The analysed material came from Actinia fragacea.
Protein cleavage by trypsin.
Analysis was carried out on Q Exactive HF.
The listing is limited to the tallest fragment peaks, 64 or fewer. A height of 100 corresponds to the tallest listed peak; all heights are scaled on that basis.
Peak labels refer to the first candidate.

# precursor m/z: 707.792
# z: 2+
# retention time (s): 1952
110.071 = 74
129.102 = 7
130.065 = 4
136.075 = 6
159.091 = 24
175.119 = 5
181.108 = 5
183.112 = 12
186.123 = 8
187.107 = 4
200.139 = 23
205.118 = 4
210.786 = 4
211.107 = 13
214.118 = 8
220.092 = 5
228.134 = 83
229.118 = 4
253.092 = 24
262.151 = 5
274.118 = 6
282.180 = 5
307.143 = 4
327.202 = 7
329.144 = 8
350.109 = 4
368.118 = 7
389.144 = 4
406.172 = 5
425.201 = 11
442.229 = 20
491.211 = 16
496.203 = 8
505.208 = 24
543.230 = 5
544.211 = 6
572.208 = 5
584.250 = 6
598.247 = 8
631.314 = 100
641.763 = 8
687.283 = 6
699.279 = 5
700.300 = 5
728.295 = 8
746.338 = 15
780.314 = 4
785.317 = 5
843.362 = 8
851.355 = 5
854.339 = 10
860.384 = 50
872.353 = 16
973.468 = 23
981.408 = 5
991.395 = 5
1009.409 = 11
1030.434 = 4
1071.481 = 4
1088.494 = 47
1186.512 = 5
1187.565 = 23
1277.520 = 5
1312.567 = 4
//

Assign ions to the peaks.
220.09 is y2, 406.17 is y3, 543.23 is y4, 687.28 is y6, 1277.52 is y12, 253.09 is b2, 368.12 is b3, 572.21 is b5, 728.30 is b7, 785.32 is b8, 872.35 is b9, 1009.41 is b10, 505.21 is b10++, 598.25 is b11++, 641.76 is b12++, 389.14 is y3-NH3, 1030.43 is y10-NH3, 350.11 is b3-H2O, 854.34 is b9-H2O, 991.40 is b10-H2O, 496.20 is b10-H2O++, 544.21 is a5, 700.30 is a7, 981.41 is a10, 699.28 is precursor-NH3++, 214.12 is int GVG, 110.07 is immonium H, 159.09 is immonium W

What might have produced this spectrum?
HDDGFGVGSHWSN (0.99)

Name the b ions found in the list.
b2, b3, b5, b7, b8, b9, b10, b11 and b12.